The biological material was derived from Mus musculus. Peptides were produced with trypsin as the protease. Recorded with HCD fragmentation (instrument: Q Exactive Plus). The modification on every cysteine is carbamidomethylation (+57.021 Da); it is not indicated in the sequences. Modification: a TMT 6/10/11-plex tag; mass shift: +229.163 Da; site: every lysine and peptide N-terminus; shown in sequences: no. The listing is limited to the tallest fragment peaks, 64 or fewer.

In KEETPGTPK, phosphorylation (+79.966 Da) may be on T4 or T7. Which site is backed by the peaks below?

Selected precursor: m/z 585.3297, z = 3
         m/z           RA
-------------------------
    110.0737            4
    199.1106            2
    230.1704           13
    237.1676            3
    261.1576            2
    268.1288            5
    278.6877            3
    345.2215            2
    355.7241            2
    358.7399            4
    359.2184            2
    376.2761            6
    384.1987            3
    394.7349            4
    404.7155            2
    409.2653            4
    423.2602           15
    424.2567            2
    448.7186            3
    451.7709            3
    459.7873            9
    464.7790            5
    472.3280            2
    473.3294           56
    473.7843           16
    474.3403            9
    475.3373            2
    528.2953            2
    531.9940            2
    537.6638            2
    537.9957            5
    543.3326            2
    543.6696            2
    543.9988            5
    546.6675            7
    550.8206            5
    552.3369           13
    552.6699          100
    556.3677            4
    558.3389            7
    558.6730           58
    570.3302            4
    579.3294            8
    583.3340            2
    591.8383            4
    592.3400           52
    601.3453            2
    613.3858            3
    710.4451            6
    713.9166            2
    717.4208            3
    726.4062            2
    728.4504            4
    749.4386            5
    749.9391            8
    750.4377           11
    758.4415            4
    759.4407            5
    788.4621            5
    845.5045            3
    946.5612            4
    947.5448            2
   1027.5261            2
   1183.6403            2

On the basis of b(4)++ at 473.7843, b(6)++ at 550.8206 and b(4) at 946.5612, the site that fits is T7, not T4. With the modification at T7, the peptide reads KEETPGT(ph)PK.

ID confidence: 99%
Ion assignments: 230.1704 -> intact tag | 237.1676 -> y(2)++ | 278.6877 -> y(3)-H3PO4++ | 355.7241 -> y(5)-H3PO4++ | 358.7399 -> b(2)++ | 376.2761 -> y(1) | 404.7155 -> y(5)++ | 423.2602 -> b(3)++ | 464.7790 -> b(4)-H2O++ | 473.3294 -> y(2) | 473.7843 -> b(4)++ | 550.8206 -> b(6)++ | 552.6699 -> p-H3PO4+++ | 556.3677 -> y(3)-H3PO4 | 579.3294 -> p-H2O+++ | 592.3400 -> b(7)-H3PO4++ | 613.3858 -> y(4)-H3PO4 | 710.4451 -> y(5)-H3PO4 | 946.5612 -> b(4)